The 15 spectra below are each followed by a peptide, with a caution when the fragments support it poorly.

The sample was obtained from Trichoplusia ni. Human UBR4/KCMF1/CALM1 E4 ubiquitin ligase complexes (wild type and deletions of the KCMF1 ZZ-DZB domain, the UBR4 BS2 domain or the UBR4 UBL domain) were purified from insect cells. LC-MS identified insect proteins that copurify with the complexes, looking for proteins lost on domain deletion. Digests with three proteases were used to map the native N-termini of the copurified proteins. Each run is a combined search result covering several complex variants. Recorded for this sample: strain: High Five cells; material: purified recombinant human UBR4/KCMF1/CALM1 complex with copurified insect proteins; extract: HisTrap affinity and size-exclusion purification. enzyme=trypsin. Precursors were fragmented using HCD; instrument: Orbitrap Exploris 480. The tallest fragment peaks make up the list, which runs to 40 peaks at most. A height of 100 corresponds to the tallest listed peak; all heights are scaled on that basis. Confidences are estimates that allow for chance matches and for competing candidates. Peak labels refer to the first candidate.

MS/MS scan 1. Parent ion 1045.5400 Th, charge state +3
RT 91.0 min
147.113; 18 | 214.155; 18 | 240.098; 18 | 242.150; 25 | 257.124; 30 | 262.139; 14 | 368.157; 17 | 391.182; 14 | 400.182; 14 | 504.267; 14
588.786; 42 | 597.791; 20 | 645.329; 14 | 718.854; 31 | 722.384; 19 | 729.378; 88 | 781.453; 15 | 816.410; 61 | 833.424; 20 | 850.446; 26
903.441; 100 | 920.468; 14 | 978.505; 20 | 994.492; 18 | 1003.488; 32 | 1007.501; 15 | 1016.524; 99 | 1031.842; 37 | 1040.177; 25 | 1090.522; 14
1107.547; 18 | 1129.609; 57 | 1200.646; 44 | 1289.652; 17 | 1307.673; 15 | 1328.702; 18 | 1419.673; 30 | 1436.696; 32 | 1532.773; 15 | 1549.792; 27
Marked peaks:
147.113 y1+
262.139 y2+
391.182 y3+
504.267 y4+
729.378 y6+
816.410 y7+
903.441 y8+
1016.524 y9+
1129.609 y10+
1200.646 y11+
1328.702 y12+
242.150 b2+
722.384 b6+
850.446 b7+
978.505 b8+
1107.547 b9+
597.791 b10++
1436.696 b12+
718.854 b12++
1549.792 b13+
833.424 b7-NH3+
1090.522 b9-NH3+
588.786 b10-H2O++
1289.652 b11-H2O+
645.329 b11-H2O++
1419.673 b12-NH3+
1532.773 b13-NH3+
994.492 b17-NH3++
214.155 a2+
257.124 int. QQ
368.157 int. THE
400.182 int. SSPQ
Interpretation: QLTHELQQESLELQQQAIISSPQLEDK picked at isotope +1
Probability correct: 95%
Other candidates: -
Molecular formula: C134H221N37O49
From protein: Direct IAP-binding protein with low pI (LOC113499352, A0A7E5W4P8)
Residues whose order the peaks leave open: Q1-L2, T3-L6, L11-E12, P22-Q23

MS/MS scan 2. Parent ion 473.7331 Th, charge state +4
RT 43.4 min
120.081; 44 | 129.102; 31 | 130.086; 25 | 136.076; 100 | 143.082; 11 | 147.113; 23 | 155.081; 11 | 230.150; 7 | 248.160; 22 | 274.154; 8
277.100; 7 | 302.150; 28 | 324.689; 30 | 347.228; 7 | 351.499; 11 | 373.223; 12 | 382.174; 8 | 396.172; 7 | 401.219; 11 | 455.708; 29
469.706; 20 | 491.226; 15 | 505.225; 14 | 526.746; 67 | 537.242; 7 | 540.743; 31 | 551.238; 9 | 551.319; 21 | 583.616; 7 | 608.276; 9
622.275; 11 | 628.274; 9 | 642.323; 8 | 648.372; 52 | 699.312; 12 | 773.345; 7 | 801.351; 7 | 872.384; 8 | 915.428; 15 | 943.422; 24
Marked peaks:
147.113 y1+
248.160 y2+
347.228 y3+
551.319 y5+
648.372 y6+
324.689 y6++
583.616 y14+++
143.082 b2+
872.384 b7+
943.422 b8+
540.743 b9++
622.275 b10++
699.312 b12++
129.102 y1-H2O+
130.086 y1-NH3+
230.150 y2-H2O+
915.428 a8+
155.081 int. PG
302.150 int. PGF
401.219 int. PGFV
120.081 imm(F)
136.076 imm(Y)
Interpretation: AAFHREC[+57.0215]AHYPGFVTK picked at isotope +1
Probability correct: 99%
Other candidates: -
Molecular formula: C86H123N25O22S
From protein: THO complex subunit 2 (LOC113508377, A0A7E5X1X0)
Residues whose order the peaks leave open: F3-C7

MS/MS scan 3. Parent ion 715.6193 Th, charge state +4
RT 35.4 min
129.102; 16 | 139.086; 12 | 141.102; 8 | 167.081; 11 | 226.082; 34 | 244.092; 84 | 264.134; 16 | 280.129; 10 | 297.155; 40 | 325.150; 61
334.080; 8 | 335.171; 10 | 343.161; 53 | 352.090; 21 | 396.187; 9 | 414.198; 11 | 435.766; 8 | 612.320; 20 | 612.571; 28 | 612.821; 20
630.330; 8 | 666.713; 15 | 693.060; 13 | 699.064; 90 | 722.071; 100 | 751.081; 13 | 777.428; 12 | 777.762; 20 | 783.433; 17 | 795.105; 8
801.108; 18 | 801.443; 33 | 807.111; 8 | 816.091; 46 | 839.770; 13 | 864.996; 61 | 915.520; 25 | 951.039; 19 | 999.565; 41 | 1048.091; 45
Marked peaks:
435.766 y7++
999.565 y8+
864.996 y16++
915.520 y17++
951.039 y18++
666.713 y19+++
1048.091 y20++
699.064 y20+++
816.091 y23+++
839.770 y24+++
244.092 b2+
343.161 b3+
414.198 b4+
129.102 y1-H2O+
226.082 b2-H2O+
325.150 b3-H2O+
396.187 b4-H2O+
334.080 int. PSS[+79.9663]-H2O
352.090 int. PSS[+79.9663]
Interpretation: ENVAPSS[+79.9663]PPATPAKPAPAPERRPADKK
Probability correct: 75%
Other candidates: ENVAPS[+79.9663]SPPATPAKPAPAPERRPADKK (15%)
The peaks do not settle the modification site.
From protein: Ankyrin repeat domain-containing protein 17 isoform X1 (LOC113496677, A0A7E5VUF2)

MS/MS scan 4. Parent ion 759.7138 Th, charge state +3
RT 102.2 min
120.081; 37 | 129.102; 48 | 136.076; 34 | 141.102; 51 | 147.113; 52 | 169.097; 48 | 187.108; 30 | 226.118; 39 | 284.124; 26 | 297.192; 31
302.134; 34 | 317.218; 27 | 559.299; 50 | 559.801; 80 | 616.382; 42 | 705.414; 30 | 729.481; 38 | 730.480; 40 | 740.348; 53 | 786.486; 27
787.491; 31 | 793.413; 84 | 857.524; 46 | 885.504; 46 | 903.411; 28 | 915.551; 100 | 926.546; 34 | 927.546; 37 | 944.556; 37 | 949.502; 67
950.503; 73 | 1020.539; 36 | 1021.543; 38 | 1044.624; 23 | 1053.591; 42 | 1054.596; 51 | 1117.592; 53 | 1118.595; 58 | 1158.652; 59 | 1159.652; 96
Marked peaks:
147.113 y1+
705.414 y7+
915.551 y9+
740.348 b6+
903.411 b7+
129.102 y1-H2O+
120.081 b2-NH3++
136.076 imm(Y)
Interpretation: RVS[+79.9663]AFVYEGC[+57.0215]LPLTGITVSK
Probability correct: 30%
Other candidates: RVSAFVY[+79.9663]EGC[+57.0215]LPLTGITVSK (10%); something unlisted (60%)
The peaks do not settle the modification site.

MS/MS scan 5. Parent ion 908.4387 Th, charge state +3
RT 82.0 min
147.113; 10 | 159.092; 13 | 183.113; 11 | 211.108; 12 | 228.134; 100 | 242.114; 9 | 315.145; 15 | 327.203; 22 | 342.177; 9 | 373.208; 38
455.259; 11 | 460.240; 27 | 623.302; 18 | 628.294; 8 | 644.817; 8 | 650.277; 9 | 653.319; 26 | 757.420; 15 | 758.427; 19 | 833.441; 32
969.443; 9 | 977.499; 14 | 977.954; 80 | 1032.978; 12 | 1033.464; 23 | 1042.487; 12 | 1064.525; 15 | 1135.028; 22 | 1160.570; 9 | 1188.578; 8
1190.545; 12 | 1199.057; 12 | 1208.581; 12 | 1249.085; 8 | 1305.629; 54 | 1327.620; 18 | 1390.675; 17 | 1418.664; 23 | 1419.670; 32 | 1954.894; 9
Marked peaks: -
Interpretation: none found

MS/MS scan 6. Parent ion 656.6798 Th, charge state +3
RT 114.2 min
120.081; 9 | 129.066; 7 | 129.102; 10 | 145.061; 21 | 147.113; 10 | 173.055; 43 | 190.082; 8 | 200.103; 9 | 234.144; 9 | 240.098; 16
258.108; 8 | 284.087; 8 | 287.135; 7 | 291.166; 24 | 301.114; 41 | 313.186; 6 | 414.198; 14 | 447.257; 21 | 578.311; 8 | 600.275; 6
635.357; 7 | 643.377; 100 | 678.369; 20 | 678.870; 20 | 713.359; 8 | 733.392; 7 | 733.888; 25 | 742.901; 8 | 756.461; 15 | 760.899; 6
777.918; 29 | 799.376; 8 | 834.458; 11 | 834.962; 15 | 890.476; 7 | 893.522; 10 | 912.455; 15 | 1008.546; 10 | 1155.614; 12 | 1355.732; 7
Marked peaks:
147.113 y1+
234.144 y2+
291.166 y3+
447.257 y5+
643.377 y7+
756.461 y8+
893.522 y9+
1008.546 y10+
1155.614 y11+
578.311 y11++
1355.732 y13+
678.369 y13++
777.918 y15++
834.458 y16++
173.055 b1+
301.114 b2+
414.198 b3+
129.102 y1-H2O+
313.186 y7-H2O++
733.392 y14-H2O++
733.888 y14-NH3++
284.087 b2-NH3+
145.061 a1+
200.103 int. AQ
287.135 int. AQS
120.081 imm(F)
678.870 y13++ M+1
834.962 y16++ M+1
Interpretation: [+43.0058]-EQLAQSLFDHIPVGVGSK
Probability correct: 90%
Other candidates: -
Molecular formula: C87H138N24O28
From protein: RNA-splicing ligase RtcB homolog (LOC113508025, A0A7E5X325)
Residues whose order the peaks leave open: A4-Q5, S6-L7, P12-V13, G14-V15

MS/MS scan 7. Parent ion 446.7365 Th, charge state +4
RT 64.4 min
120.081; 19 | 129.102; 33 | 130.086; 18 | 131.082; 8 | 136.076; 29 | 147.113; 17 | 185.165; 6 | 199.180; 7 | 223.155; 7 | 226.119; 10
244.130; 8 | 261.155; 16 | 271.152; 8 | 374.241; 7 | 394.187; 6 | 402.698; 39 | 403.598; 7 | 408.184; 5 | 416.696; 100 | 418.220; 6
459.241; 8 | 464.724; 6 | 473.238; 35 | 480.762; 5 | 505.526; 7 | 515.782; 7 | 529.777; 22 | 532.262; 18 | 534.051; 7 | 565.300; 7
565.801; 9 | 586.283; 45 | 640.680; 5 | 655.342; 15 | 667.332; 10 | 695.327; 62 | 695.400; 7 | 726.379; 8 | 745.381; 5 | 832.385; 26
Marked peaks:
147.113 y1+
261.155 y2+
131.082 y2++
374.241 y3+
655.342 y6+
726.379 y7+
271.152 b2+
418.220 b3+
532.262 b4+
695.327 b5+
832.385 b6+
416.696 b6++
473.238 b7++
529.777 b8++
565.300 b9++
129.102 y1-H2O+
130.086 y1-NH3+
244.130 y2-NH3+
408.184 b6-NH3++
464.724 b7-NH3++
667.332 a5+
120.081 imm(F)
136.076 imm(Y)
565.801 b9++ M+1
Interpretation: RNFNYHILAPSD[-18.0106]LNK
Probability correct: 50%
Other candidates: RNFNYHILAPS[-18.0106]DLNK (40%)
The peaks do not settle the modification site.
From protein: Cleavage and polyadenylation specificity factor 73 isoform X1 (LOC113501978, A0A7E5WG57)

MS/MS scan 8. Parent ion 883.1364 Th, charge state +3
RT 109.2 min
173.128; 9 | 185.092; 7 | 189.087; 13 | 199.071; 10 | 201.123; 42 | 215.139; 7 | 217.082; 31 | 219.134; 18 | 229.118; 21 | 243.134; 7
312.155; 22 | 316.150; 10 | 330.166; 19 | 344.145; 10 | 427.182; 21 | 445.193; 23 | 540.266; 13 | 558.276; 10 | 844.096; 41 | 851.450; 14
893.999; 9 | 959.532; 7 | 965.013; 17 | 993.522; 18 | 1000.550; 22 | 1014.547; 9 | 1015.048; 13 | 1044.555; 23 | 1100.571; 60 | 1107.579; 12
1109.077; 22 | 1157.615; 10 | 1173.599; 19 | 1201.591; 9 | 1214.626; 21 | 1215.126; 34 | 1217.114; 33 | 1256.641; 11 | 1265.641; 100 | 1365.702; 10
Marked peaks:
219.134 y2+
959.532 b9+
851.450 b16++
965.013 b18++
1014.547 b19++
1100.571 b21++
1214.626 b23++
201.123 y2-H2O+
316.150 y3-H2O+
1265.641 y24-NH3++
1256.641 b24-NH3++
312.155 int. IDT-H2O
330.166 int. IDT
344.145 int. DID
445.193 int. DIDT
1015.048 b19++ M+1
1215.126 b23++ M+1
Interpretation: VDARILGFSVTAAEDRINVGDIDTV picked at isotope +1
Probability correct: 90%
Other candidates: -
Molecular formula: C114H188N32O40
Residues whose order the peaks leave open: V1-S9, V10-R16, I17-N18, G20-D21, I22-D23, T24-V25

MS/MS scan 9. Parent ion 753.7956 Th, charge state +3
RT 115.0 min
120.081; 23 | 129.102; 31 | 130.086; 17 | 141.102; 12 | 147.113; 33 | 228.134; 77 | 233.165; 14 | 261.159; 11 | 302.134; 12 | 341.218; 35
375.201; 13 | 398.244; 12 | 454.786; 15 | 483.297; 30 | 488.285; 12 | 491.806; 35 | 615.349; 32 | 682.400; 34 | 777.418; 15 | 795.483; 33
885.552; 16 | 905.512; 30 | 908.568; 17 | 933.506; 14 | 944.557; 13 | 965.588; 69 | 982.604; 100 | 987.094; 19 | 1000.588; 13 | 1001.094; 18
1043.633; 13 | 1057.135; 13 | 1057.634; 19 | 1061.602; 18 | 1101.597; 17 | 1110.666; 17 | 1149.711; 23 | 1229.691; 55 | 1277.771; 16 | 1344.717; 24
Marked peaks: -
Interpretation: none found

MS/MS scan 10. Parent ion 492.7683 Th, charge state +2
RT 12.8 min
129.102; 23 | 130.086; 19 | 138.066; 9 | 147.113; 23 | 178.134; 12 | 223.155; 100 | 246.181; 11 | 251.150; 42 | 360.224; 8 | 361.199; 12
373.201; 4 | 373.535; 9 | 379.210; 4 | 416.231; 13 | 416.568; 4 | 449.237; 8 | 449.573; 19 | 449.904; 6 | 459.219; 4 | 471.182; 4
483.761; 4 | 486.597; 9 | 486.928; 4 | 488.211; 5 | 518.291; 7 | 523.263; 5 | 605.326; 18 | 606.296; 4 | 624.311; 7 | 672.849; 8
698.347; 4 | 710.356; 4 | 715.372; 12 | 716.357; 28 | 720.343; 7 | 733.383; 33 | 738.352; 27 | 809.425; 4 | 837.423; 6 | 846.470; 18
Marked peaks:
147.113 y1+
246.181 y2+
360.224 y3+
518.291 y5+
605.326 y6+
733.383 y7+
846.470 y8+
251.150 b2+
379.210 b3+
523.263 b5+
624.311 b6+
738.352 b7+
837.423 b8+
129.102 y1-H2O+
130.086 y1-NH3+
715.372 y7-H2O+
716.357 y7-NH3+
361.199 b3-H2O+
606.296 b6-H2O+
720.343 b7-H2O+
223.155 a2+
710.356 a7+
809.425 a8+
Interpretation: HIQSGTNVK picked at isotope +1
Probability correct: 99%
Other candidates: -
Molecular formula: C41H70N14O14
From protein: Titin isoform X1 (LOC113495447, A0A7E5VNR1)
Residues whose order the peaks leave open: none

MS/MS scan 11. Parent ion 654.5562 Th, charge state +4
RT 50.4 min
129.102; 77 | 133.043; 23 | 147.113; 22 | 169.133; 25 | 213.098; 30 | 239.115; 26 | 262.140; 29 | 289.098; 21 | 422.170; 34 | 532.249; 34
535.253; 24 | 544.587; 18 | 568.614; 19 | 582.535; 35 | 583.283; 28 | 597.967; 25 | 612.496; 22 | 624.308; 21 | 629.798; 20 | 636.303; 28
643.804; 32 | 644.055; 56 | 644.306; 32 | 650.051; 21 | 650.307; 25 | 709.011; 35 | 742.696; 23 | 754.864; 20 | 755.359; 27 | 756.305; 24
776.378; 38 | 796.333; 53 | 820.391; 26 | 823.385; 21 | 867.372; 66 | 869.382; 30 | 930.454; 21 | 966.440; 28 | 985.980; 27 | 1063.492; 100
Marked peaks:
147.113 y1+
262.140 y2+
422.170 y3+
535.253 y4+
636.303 y5+
796.333 y6+
867.372 y7+
966.440 y8+
1063.492 y9+
532.249 y9++
754.864 y13++
823.385 y14++
930.454 y16++
709.011 y18+++
742.696 y19+++
776.378 y20+++
582.535 y20++++
289.098 b3+
756.305 b7+
129.102 y1-H2O+
985.980 y17-NH3++
650.051 prec-H2O++++
650.307 prec-NH3++++
239.115 int. TH
133.043 imm(C(cam))
755.359 y13++ M+1
Interpretation: [+43.0058]-GGMTTHQLTHTSEKPVAC[+57.0215]TLC[+57.0215]DK
Probability correct: 85%
Other candidates: something unlisted (15%)
Molecular formula: C106H175N33O38S3
From protein: Zinc finger protein 613-like isoform X1 (LOC113494092, A0A7E5VIF8)
Residues whose order the peaks leave open: G1-M3, H6-Q7, L8-T9, T11-K14

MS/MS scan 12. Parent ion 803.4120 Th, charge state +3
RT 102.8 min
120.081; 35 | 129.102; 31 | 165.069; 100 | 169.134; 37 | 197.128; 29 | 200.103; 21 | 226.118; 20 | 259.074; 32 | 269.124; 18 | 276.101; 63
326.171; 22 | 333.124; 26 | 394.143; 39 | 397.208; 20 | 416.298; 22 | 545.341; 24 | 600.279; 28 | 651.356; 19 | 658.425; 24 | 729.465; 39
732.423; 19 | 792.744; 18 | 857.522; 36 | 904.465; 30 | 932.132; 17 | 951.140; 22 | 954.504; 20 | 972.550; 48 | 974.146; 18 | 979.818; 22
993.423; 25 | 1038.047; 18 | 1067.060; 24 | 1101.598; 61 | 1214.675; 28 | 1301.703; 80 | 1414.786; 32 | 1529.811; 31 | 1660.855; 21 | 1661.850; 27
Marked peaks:
416.298 y3+
545.341 y4+
658.425 y5+
729.465 y6+
857.522 y7+
972.550 y8+
1101.598 y9+
1214.675 y10+
1301.703 y11+
651.356 y11++
1414.786 y12+
1529.811 y13+
1660.855 y14+
904.465 y15++
1038.047 y18++
276.101 b2+
333.124 b3+
600.279 b6+
993.423 b9+
129.102 y1-H2O+
259.074 b2-NH3+
269.124 b3-CH4SO+
200.103 int. QA
226.118 int. GPA
394.143 int. FMD
120.081 imm(F)
1661.850 y14+ M+1
Interpretation: M[+15.9949]QGPAVFMDISLEDQALELRK picked at isotope +1
Probability correct: 90%
Other candidates: -
Molecular formula: C104H171N27O34S2
From protein: Eukaryotic translation initiation factor 3 subunit M (LOC113508254, A0A7E5X1G5)
Residues whose order the peaks leave open: M1-Q2, P4-V6, L19-K21

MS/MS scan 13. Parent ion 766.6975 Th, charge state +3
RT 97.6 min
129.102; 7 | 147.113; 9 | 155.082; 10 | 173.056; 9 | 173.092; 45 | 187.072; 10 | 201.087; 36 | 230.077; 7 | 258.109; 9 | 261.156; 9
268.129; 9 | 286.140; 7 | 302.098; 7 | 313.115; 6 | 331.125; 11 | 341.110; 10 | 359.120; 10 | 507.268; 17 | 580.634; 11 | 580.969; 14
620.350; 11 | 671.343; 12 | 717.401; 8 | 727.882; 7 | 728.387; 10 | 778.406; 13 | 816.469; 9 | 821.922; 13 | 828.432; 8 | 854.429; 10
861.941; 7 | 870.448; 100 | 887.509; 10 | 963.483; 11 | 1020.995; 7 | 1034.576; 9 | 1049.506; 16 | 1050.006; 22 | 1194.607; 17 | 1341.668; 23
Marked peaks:
147.113 y1+
261.156 y3+
717.401 y7+
816.469 y8+
887.509 y9+
1034.576 y10+
1194.607 y11+
1341.668 y12+
671.343 y12++
727.882 y13++
778.406 y14++
821.922 y15++
870.448 y16++
963.483 y18++
1020.995 y19++
1049.506 y20++
201.087 b2+
258.109 b3+
129.102 y1-H2O+
861.941 y16-NH3++
173.092 a2+
173.056 int. GN[+0.9840]
187.072 int. EG
230.077 int. GN[+0.9840]G
268.129 int. PST-H2O
286.140 int. PST
302.098 int. EGN[+0.9840]
359.120 int. EGN[+0.9840]G
728.387 y13++ M+1
1050.006 y20++ M+1
Interpretation: AEGN[+0.9840]GEPSTLFC[+57.0215]FAVRTAQGGK
Probability correct: 90%
Other candidates: -
Molecular formula: C98H152N28O34S
From protein: Clathrin heavy chain (LOC113493842, A0A7E5VH70)
Residues whose order the peaks leave open: A1-E2, G5-E6, R16-Q19

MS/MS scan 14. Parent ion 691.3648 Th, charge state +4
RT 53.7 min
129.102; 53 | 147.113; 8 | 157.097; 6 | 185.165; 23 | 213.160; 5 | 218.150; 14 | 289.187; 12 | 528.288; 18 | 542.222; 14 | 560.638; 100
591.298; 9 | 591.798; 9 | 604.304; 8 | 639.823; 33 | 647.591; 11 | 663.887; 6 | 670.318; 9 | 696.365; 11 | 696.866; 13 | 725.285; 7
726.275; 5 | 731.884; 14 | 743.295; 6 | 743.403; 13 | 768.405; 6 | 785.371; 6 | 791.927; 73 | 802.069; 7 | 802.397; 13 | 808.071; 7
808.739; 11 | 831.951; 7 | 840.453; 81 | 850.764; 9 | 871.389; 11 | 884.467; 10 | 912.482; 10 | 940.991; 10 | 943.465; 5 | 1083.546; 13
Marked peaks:
147.113 y1+
218.150 y2+
289.187 y3+
743.403 y17++
791.927 y18++
528.288 y18+++
840.453 y19++
560.638 y19+++
912.482 y21++
940.991 y22++
808.071 y28+++
850.764 y29+++
213.160 b2+
1083.546 b12+
129.102 y1-H2O+
185.165 a2+
542.222 int. PGASNN[+0.9840]
Interpretation: LVKPGASNN[+0.9840]GGSPPC[+57.0215]VVRGGAGGAGAALAAK
Probability correct: 70%
Other candidates: LVKPGASN[+0.9840]NGGSPPC[+57.0215]VVRGGAGGAGAALAAK (15%); something unlisted (15%)
The peaks do not settle the modification site.
From protein: Ataxin-2-like protein (LOC113495904, A0A7E5VQT9)

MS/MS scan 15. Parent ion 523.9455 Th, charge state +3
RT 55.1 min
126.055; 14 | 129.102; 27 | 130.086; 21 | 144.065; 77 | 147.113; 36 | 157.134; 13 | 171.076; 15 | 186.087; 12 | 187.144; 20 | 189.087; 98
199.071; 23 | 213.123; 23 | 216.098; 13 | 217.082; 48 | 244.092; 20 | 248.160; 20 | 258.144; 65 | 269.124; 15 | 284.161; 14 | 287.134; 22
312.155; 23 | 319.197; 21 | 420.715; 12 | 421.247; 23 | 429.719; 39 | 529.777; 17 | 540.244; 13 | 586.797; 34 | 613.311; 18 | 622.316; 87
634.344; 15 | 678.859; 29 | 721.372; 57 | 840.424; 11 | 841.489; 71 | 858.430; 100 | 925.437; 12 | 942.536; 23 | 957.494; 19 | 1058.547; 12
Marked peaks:
147.113 y1+
841.489 y7+
421.247 y7++
942.536 y8+
129.102 y1-H2O+
130.086 y1-NH3+
634.344 y11-NH3++
258.144 a2+
Interpretation: [+57.0215]-DIENVTPNVVREK
Probability correct: 25%
Other candidates: DIE[+57.0215]NVTPNVVREK (5%); something unlisted (70%)
The peaks do not settle the modification site.